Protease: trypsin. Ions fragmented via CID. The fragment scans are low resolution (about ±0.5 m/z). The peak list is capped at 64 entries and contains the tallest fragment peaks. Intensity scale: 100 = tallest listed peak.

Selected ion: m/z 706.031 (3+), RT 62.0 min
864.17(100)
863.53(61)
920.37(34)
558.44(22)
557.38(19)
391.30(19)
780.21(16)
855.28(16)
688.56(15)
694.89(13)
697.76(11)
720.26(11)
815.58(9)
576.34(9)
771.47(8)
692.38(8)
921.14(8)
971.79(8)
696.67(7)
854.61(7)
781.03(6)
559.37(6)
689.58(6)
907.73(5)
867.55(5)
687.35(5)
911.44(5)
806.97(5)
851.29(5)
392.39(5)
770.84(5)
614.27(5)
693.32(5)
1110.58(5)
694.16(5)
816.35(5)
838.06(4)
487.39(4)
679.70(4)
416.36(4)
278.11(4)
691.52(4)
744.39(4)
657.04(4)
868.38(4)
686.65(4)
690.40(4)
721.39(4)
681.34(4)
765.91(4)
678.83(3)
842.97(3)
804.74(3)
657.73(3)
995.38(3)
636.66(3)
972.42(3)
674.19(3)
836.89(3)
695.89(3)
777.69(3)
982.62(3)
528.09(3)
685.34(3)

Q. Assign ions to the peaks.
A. 416.36 is y3 +LQR | 487.39 is y4 +A | 558.44 is y5 +A | 744.39 is y7 +SV | 863.53 is y16 2+ | 576.34 is y16 3+ | 920.37 is y17 2+ +I | 278.11 is b2 +NY | 391.30 is b3 +I | 780.21 is b14 2+ | 815.58 is b15 2+ +A | 855.28 is y16-NH3 2+ or y8-NH3 | 392.39 is b3 iso1 | 559.37 is y5 iso1

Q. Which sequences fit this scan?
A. NYIPDELGRDAQSVAALQR
Confidence: 99%